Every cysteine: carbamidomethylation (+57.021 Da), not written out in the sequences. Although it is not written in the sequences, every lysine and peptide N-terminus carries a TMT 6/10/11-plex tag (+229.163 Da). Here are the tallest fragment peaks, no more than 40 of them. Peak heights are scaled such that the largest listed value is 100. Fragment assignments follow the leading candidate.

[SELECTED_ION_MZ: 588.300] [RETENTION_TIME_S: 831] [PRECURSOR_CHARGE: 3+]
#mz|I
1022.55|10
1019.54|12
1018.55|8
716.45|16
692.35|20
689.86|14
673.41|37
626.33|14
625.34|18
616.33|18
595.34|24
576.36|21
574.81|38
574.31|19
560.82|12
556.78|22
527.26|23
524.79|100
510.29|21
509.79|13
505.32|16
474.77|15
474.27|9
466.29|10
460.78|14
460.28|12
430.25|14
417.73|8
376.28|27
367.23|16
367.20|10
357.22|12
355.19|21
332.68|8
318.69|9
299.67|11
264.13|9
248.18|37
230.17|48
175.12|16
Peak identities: {"376.28": "y1", "505.32": "y2", "576.36": "y3", "673.41": "y4", "367.23": "b1", "527.26": "b2", "264.13": "b2²⁺", "626.33": "b3", "355.19": "b4-H2O²⁺", "230.17": "tag ion"}
Putative peptide: HCVTM[Oxidation]DTPAEK (0.99)
Bonds covered: 7 of 10 | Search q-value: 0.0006 | Neutral mass: 1761.878 Da

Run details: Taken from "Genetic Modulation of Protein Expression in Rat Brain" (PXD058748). Sample: Rattus norvegicus. Sample details: material: whole brain. Protease for the digest: trypsin. Recorded with HCD fragmentation (instrument: Orbitrap Fusion).